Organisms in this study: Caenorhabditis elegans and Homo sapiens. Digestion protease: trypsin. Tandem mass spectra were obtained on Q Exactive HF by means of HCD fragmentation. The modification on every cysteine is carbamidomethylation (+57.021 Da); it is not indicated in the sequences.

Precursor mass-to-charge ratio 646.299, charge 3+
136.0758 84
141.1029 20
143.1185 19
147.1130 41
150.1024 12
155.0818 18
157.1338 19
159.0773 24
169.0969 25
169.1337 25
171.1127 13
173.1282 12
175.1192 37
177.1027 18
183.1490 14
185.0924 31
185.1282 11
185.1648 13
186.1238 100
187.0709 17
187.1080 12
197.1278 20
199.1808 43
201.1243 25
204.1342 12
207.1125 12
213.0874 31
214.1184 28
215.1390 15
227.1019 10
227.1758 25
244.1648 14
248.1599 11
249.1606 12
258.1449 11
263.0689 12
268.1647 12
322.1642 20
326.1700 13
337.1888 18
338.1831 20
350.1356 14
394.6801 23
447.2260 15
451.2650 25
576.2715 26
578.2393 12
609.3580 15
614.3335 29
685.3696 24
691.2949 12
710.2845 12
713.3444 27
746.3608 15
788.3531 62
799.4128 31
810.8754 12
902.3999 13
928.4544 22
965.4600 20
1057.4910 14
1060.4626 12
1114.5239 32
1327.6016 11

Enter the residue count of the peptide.
Residues: 16.

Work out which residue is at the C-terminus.
The residue is arginine (R).

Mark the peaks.
136.0758: Imm-Y
175.1192: y1
186.1238: a2
214.1184: b2
338.1831: y2
350.1356: internal YAD
451.2650: y3
614.3335: y4
685.3696: y5
710.2845: b6
799.4128: y6
928.4544: y7
1057.4910: y8
1114.5239: y9

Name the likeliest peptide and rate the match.
* NVYADM(ox)LGEENAYLYR: 99%
Probably co-isolated: LLADPVPGISANPDESNAR, charge 3, m/z 646.00; its peaks: b2 227.1758, y5 576.2715, b6 609.3580, y7 788.3531, y8 902.3999, y10 1060.4626